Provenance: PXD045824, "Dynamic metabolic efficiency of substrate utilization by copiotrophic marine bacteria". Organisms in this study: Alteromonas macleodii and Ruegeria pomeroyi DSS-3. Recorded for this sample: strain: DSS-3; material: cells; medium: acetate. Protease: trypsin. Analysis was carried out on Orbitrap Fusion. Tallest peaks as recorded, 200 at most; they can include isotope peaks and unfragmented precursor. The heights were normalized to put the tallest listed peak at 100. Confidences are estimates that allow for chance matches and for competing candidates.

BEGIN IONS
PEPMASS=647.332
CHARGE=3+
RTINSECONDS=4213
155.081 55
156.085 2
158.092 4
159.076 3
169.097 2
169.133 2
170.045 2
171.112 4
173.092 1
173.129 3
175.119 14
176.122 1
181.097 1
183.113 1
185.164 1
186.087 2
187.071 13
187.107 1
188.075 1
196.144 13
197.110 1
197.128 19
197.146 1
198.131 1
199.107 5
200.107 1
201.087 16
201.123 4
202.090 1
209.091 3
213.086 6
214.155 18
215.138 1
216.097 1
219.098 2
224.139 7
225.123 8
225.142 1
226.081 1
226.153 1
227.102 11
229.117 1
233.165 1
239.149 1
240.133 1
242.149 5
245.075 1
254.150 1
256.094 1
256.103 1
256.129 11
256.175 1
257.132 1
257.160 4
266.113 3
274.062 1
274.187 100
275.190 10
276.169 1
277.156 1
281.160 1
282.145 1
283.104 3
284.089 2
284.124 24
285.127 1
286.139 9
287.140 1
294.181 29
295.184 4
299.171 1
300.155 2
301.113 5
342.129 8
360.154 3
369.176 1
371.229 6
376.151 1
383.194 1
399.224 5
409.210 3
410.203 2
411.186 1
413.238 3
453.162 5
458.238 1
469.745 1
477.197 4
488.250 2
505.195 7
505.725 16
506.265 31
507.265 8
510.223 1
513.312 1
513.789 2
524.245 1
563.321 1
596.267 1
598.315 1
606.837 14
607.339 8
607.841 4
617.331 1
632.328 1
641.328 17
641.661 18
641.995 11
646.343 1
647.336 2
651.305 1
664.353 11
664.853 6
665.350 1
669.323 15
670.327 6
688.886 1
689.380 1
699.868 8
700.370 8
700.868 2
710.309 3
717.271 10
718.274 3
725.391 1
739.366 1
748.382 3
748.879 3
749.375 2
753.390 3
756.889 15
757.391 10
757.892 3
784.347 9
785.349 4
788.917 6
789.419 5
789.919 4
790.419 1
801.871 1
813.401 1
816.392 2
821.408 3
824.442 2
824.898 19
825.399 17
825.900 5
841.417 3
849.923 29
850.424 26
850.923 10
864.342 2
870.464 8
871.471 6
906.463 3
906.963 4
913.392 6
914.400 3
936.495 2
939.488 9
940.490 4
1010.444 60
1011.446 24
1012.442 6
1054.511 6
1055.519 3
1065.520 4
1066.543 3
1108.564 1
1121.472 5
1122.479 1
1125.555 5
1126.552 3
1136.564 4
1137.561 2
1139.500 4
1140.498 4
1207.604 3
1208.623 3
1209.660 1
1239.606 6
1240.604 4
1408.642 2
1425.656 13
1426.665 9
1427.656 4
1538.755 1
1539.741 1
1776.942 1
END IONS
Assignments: 158.092: y1-NH3; 175.119: y1; 176.122: y1 13C; 214.155: a2; 224.139: b2-H2O; 225.123: b2-NH3; 225.142: b2-H2O 13C; 242.149: b2; 254.150: int. PGV; 256.175: y2-H2O; 257.160: y2-NH3; 274.187: y2; 275.190: y2 13C; 281.160: b3-H2O; 282.145: b3-NH3; 283.104: int. GEN-H2O; 286.139: int. GVE; 287.140: int. GVE 13C; 299.171: b3; 300.155: int. LGE; 301.113: int. GEN; 383.194: int. PGVE; 410.203: b4-H2O; 411.186: b4-NH3; 513.789: y9^2; 524.245: b5-H2O; 563.321: y10^2; 596.267: b6-NH3; 606.837: y11^2; 607.339: y11^2 13C; 607.841: y11^2 13C2; 641.328: p-H2O^3; 641.661: p-H2O^3 13C; 641.995: p-H2O^3 13C2; 647.336: p^3; 664.353: y12^2; 664.853: y12^2 13C; 665.350: y12^2 13C2; 699.868: y13^2; 700.370: y13^2 13C; 700.868: y13^2 13C2; 710.309: b7-H2O; 748.382: y14-NH3^2; 748.879: y14-NH3^2 13C; 749.375: y14-NH3^2 13C2; 756.889: y14^2; 757.391: y14^2 13C; 757.892: y14^2 13C2; 821.408: y15^2; 824.898: b16-H2O^2; 825.399: b16-H2O^2 13C; 825.900: b16-H2O^2 13C2; 849.923: y16^2; 850.424: y16^2 13C; 850.923: y16^2 13C2; 870.464: y8; 871.471: y8 13C; 906.463: y17^2; 906.963: y17^2 13C
Assignment: QLGENADSVRPGVEVDVR
Estimated confidence: confident
Monoisotopic mass: 1938.9759 Da; Backbone bonds with an ion: 12 of 17; Species: Ruegeria pomeroyi; Neutral mass: 1938.974 Da